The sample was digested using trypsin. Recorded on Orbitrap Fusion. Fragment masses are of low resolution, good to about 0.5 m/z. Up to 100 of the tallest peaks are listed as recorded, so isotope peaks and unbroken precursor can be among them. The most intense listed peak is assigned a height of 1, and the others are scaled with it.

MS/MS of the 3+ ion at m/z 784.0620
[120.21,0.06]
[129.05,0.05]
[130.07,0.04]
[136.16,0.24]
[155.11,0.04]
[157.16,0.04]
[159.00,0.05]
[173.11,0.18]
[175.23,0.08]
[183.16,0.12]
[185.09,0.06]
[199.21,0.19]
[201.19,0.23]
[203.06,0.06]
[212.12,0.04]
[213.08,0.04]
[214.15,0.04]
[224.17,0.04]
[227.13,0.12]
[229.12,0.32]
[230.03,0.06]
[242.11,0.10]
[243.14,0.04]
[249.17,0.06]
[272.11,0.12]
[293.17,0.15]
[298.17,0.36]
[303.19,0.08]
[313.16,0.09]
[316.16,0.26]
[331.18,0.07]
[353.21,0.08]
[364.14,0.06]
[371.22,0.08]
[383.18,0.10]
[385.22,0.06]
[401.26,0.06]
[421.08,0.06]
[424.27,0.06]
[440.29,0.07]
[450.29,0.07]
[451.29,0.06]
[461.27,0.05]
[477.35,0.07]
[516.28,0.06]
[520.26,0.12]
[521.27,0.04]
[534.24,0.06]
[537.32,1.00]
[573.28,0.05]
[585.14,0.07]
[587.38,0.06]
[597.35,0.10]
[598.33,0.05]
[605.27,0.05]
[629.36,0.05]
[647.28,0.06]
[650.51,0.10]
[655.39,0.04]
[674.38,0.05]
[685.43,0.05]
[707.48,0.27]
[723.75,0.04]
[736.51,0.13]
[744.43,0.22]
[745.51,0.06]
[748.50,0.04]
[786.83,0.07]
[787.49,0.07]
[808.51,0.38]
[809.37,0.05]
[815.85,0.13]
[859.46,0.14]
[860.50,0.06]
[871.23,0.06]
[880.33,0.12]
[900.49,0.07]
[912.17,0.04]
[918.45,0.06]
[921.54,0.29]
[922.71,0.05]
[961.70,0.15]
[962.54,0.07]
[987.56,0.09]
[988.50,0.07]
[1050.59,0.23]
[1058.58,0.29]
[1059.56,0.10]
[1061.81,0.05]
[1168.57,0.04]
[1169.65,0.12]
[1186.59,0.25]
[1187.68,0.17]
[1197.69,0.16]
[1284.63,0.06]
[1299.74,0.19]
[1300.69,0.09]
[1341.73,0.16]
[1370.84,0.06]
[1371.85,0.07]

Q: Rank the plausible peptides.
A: IDSLYEGTTAIQAQDFFFRK (99%)

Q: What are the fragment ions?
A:
303.19: y2
450.29: y3
597.35: y4
744.43: y5
859.46: y6
987.56: y7
1058.58: y8
1186.59: y9
1299.74: y10
650.51: y10^2
1370.84: y11
736.51: y12^2
786.83: y13^2
815.85: y14^2
880.33: y15^2
961.70: y16^2
229.12: b2
316.16: b3
1168.57: y9-H2O
1169.65: y9-NH3
298.17: b3-H2O
201.19: a2
401.26: a4
120.21: imm F
136.16: imm Y
598.33: y4 13C
745.51: y5 13C
860.50: y6 13C
988.50: y7 13C
1059.56: y8 13C
1187.68: y9 13C
1300.69: y10 13C